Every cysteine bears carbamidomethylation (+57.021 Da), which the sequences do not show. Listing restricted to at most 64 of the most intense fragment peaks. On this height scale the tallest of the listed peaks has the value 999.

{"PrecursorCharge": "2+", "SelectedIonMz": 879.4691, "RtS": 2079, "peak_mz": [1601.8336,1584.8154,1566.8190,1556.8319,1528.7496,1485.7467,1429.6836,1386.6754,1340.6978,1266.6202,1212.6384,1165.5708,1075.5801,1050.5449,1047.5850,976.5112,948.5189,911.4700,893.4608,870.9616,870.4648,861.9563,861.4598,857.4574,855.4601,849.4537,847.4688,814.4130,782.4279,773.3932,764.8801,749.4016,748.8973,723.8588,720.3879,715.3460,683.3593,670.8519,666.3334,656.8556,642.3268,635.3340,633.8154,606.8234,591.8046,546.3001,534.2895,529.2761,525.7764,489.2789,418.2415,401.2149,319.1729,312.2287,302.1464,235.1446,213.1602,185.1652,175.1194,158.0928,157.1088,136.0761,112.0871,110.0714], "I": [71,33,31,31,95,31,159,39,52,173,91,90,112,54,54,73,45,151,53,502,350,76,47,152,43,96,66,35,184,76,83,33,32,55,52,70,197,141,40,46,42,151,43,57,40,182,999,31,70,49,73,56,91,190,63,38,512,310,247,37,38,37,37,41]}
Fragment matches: 110.07 imm. H, 112.09 imm. R-NH3, 136.08 imm. Y, 157.11 y1-H2O+, 158.09 y1-NH3+, 175.12 y1+, 185.17 a2+, 213.16 b2+, 302.15 y3-NH3+, 312.23 b3+, 319.17 y3+, 401.21 y4-NH3+, 418.24 y4+, 489.28 y5+, 525.78 y10-NH3++, 529.28 y6-NH3+, 534.29 y10++, 546.30 y6+, 591.80 y11++, 606.82 b10++, 633.82 y12-NH3++, 635.33 b11++, 642.33 y12++, 666.33 y7-NH3+, 670.85 b12++, 683.36 y7+, 715.35 y13-NH3++, 720.39 b13++, 723.86 y13++, 748.90 b14++, 749.40 b14++ M+1, 764.88 y14-NH3++, 773.39 y14++, 782.43 y8+, 814.41 y15-NH3++, 847.47 b7+, 870.46 prec-H2O++, 870.96 prec-NH3++, 893.46 y9-H2O+, 911.47 y9+, 948.52 a8+, 976.51 b8+, 1047.59 a9+, 1050.54 y10-NH3+, 1075.58 b9+, 1165.57 y11-NH3+, 1212.64 b10+, 1266.62 y12-NH3+, 1340.70 b12+, 1429.68 y13-NH3+, 1528.75 y14-NH3+
Proposed sequence: IVVYTDREVHGAVGSR
Confidence: almost certain, 99%
Modifications: none; Molecular formula: C76H124N24O24; Calculated monoisotopic mass: 1756.9220 Da; Error: +0.9 ppm; Intensity explained: 90%; Cleavages seen: 14 of 15; Protein match: Myelin protein P0 (MPZ, P25189); Organism: Homo sapiens; Precursor neutral mass: 1756.924 Da

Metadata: Sample origin: Homo sapiens. Recorded for this sample: clinical group: histologically normal; time: adult; material: spinal cord; extract: SDS-PAGE gel protein fractionation; method: gel fractionation, LTQ Orbitrap Elite; fraction: 20. Fragmentation | HCD.